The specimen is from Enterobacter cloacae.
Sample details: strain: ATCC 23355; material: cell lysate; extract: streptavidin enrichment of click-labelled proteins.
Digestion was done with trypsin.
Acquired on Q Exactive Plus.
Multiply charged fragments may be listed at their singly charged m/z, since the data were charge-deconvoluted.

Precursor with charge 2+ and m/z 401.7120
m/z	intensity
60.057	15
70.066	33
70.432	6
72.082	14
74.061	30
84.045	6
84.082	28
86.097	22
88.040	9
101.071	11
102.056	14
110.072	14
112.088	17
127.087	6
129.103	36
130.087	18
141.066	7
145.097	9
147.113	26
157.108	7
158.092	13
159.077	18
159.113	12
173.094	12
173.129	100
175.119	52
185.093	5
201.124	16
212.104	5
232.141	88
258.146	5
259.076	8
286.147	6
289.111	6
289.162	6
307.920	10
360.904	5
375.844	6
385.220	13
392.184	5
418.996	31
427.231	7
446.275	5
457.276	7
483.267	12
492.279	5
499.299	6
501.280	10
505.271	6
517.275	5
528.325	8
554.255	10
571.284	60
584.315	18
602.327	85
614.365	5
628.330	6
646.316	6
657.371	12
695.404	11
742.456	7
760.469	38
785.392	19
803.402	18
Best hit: RELGDGR [toss-up, 50%]; REVEGGR [long shot, 10%]
Another sequence also explains some of the peaks.
Measured neutral mass: 801.409 Da
Interpreted peaks for the leading candidate: 175.119 y1 | 232.141 y2 | 517.275 y5 | 646.316 y6 | 571.284 b5 | 157.108 y1-H2O | 158.092 y1-NH3 | 554.255 b5-NH3 | 84.045 imm. E-H2O | 86.097 imm. L/I | 88.040 imm. D | 102.056 imm. E | 112.088 imm. R-NH3